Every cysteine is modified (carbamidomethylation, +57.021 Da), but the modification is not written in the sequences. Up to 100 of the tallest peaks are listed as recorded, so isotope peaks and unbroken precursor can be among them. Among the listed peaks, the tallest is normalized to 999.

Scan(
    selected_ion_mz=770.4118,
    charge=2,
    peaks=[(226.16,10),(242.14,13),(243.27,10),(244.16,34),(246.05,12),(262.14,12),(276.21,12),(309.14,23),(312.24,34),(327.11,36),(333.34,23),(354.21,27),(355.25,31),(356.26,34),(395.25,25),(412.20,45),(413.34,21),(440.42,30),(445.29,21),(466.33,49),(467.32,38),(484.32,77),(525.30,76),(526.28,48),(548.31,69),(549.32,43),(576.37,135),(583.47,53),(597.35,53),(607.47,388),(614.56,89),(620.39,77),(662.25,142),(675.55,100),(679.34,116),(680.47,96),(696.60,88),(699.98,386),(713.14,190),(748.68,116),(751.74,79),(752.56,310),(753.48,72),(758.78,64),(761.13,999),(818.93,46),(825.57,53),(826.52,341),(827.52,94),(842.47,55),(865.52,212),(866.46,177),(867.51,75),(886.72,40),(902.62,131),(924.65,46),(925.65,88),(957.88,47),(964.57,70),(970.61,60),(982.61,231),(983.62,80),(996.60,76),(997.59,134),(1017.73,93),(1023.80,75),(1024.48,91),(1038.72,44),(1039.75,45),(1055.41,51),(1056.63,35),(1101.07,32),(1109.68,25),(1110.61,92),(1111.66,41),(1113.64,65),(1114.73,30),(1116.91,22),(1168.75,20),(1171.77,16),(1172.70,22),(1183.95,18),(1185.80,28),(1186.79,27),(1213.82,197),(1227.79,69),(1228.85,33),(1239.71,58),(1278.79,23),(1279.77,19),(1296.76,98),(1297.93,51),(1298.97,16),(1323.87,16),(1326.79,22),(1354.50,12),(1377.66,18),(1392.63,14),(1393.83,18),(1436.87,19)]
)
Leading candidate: (+26)-DGQPVDKVVGFQPK
How sure: 65%
Alternatives: another sequence or form - 35%
Neutral mass: 1538.809 Da
Fragment ions: 244.16 is y2, 309.14 is b3-H2O, 327.11 is b3, 354.21 is y3-H2O, 355.25 is y3-NH3, 576.37 is y5, 607.47 is y11^2, 620.39 is b6-H2O, 675.55 is y6, 699.98 is y13^2, 761.13 is parent-H2O^2, 865.52 is b8, 902.62 is y8, 964.57 is b9, 1017.73 is y9, 1168.75 is b11, 1213.82 is y11, 1278.79 is b12-H2O, 1296.76 is b12, 1297.93 is b12+i, 1323.87 is y12-H2O, 1393.83 is b13

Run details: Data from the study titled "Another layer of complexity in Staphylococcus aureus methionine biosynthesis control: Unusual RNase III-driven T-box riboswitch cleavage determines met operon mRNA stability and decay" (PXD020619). The sample material stems from Staphylococcus aureus subsp. aureus str. Newman. Sample conditions: strain: Newman; material: cells; medium: chemically defined medium without methionine; treatment: methionine addition after methionine deprivation; dose: 10 mM methionine. enzyme=trypsin. Fragments were measured at unit resolution, so match them within 0.5 m/z.